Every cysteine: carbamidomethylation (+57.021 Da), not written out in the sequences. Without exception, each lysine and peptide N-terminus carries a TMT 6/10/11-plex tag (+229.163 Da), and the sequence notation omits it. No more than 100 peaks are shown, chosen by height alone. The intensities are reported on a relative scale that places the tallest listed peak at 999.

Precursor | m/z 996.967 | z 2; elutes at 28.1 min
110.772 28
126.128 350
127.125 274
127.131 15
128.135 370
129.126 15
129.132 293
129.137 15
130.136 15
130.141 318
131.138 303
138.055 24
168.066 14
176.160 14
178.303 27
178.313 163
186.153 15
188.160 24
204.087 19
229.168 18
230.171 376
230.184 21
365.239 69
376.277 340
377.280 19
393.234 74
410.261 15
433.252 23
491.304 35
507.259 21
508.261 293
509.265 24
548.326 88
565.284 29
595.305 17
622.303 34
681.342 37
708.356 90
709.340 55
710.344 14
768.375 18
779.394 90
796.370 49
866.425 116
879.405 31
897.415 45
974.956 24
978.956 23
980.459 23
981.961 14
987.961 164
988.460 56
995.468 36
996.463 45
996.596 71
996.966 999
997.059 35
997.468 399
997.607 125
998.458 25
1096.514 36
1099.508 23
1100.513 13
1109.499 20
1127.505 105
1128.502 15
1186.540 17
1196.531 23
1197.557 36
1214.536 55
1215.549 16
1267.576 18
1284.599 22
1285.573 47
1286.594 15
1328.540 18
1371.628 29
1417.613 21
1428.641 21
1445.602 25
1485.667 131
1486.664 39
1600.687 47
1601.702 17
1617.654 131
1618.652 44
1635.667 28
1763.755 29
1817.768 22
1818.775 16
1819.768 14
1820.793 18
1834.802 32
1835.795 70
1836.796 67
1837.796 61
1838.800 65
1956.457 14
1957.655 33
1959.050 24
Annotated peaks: 126.128 = tag reporter | 127.125 = tag reporter | 127.131 = tag reporter | 128.135 = tag reporter | 129.126 = tag reporter | 129.132 = tag reporter | 129.137 = tag reporter | 130.136 = tag reporter | 130.141 = tag reporter | 131.138 = tag reporter | 230.171 = tag ion | 365.239 = a1 | 376.277 = y1 | 377.280 = y1 M+1 | 393.234 = b1 | 491.304 = y2 | 508.261 = b2 | 509.265 = b2 M+1 | 548.326 = y3 | 565.284 = b3 | 622.303 = b4 | 681.342 = a5 | 708.356 = y4 | 709.340 = b5 | 710.344 = b5 M+1 | 768.375 = a6 | 779.394 = y5 | 796.370 = b6 | 866.425 = y6 | 879.405 = b7-H2O | 897.415 = b7 | 980.459 = b8-H2O | 987.961 = p-H2O++ | 988.460 = p-H2O++ M+1 | 996.966 = p++ | 997.468 = p++ M+1 | 1096.514 = y8 | 1099.508 = a9 | 1100.513 = a9 M+1 | 1109.499 = b9-H2O | 1127.505 = b9 | 1128.502 = b9 M+1 | 1186.540 = a10 | 1196.531 = b10-H2O | 1197.557 = y9 | 1214.536 = b10 | 1215.549 = b10 M+1 | 1267.576 = b11-H2O | 1284.599 = y10 | 1285.573 = b11 | 1371.628 = y11 | 1417.613 = a12 | 1428.641 = y12 | 1445.602 = b12 | 1485.667 = y13 | 1486.664 = y13 M+1 | 1600.687 = y14 | 1601.702 = y14 M+1 | 1617.654 = b14 | 1618.652 = b14 M+1
Top hit: YN[Deamidated]GGSSTTESACGDK 99%
Calculated monoisotopic mass: 1991.9148 Da; Intensity explained: 83%; Cleavages seen: 13 of 14; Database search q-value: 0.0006; Measured neutral mass: 1991.919 Da; Order taken from the database: T8-E9

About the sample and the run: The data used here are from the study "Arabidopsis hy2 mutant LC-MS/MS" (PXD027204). Species: Arabidopsis thaliana. Conditions of this sample: strain: Col-4; material: seedlings; genotype: wild type; medium: half-strength Murashige and Skoog, 1% sucrose, agar; fraction: 5. Protease used: trypsin. MS/MS on Orbitrap Fusion Lumos, fragmentation by HCD.